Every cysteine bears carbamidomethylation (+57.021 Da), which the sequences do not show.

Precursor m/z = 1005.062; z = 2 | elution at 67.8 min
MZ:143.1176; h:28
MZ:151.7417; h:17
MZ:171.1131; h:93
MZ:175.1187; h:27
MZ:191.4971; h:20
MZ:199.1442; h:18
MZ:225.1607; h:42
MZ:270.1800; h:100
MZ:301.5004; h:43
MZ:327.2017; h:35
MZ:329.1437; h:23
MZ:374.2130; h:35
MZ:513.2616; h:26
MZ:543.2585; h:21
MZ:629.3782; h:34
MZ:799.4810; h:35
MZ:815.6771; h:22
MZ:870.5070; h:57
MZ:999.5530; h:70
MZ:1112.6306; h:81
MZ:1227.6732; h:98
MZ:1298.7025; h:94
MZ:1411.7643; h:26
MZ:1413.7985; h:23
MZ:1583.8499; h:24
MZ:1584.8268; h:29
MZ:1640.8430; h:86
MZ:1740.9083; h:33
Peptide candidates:
1. AVVVGGDLADLEAGLAALAAGR (near certain, 99%)
Mods: none
Chemical formula: C87H149N25O29
Theoretical neutral mass: 2008.0953 Da
Backbone bonds with an ion: 14 of 21
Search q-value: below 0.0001
Observed mass: 2008.109 Da
Order not fixed by the main ion series: A1-V2, G6-D7, G14-L15, A16-L18, A19-G21
Peaks accounted for:
MZ:143.1176; h:28; id:a2
MZ:151.7417; h:17; id:unassigned
MZ:171.1131; h:93; id:b2
MZ:175.1187; h:27; id:y1
MZ:191.4971; h:20; id:unassigned
MZ:199.1442; h:18; id:int(VV)
MZ:225.1607; h:42; id:unassigned
MZ:270.1800; h:100; id:b3
MZ:301.5004; h:43; id:unassigned
MZ:327.2017; h:35; id:int(AALA)
MZ:329.1437; h:23; id:int(VGGD)
MZ:374.2130; h:35; id:y4
MZ:513.2616; h:26; id:unassigned
MZ:543.2585; h:21; id:unassigned
MZ:629.3782; h:34; id:y7
MZ:799.4810; h:35; id:y9
MZ:815.6771; h:22; id:unassigned
MZ:870.5070; h:57; id:y10
MZ:999.5530; h:70; id:y11
MZ:1112.6306; h:81; id:y12
MZ:1227.6732; h:98; id:y13
MZ:1298.7025; h:94; id:y14
MZ:1411.7643; h:26; id:y15
MZ:1413.7985; h:23; id:unassigned
MZ:1583.8499; h:24; id:y17
MZ:1584.8268; h:29; id:unassigned
MZ:1640.8430; h:86; id:y18
MZ:1740.9083; h:33; id:unassigned

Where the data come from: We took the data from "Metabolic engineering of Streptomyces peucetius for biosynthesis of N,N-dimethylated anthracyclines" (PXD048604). Taxonomy: Streptomyces peucetius subsp. caesius. The digestion used trypsin. Fragmentation was carried out by HCD, with Q Exactive HF as the instrument.